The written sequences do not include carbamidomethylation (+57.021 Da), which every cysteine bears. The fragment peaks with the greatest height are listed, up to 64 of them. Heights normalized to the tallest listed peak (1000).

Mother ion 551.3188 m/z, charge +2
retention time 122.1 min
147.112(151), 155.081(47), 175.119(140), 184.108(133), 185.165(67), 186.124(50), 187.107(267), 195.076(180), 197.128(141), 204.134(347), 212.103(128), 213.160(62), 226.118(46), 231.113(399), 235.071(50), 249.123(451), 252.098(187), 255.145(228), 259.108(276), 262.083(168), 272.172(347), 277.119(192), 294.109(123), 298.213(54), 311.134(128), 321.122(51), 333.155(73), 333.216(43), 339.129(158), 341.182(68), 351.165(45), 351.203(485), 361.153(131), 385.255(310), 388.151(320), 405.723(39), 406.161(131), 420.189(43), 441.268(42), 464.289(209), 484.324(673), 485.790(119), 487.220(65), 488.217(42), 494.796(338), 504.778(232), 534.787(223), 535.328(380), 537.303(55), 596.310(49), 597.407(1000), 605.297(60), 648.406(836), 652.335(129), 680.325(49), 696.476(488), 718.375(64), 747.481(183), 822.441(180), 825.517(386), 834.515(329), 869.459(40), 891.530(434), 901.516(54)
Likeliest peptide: EFEVLVIPR
Conf.: 99%
Elemental formula: C52H84N12O14 | Precursor mass error: +0.0 ppm | Bonds covered: 7 of 8 | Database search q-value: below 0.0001 | Precursor neutral mass: 1100.623 Da | Stretches of unproven order: E1-F2
What each peak is: 175.119 = y_1; 272.172 = y_2; 385.255 = y_3; 484.324 = y_4; 597.407 = y_5; 696.476 = y_6; 825.517 = y_7; 277.119 = b_2; 406.161 = b_3; 255.145 = y_2-NH3; 259.108 = b_2-H2O; 388.151 = b_3-H2O; 487.220 = b_4-H2O; 249.123 = a_2; 441.268 = int EVLV

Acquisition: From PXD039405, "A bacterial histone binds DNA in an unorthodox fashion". Sample details: organism: Bdellovibrio bacteriovorus; material: cells; extract: whole cell extract; method: Q Exactive, HCD, 120 min gradient. Peptides were generated by digestion with trypsin. Fragmentation used: HCD.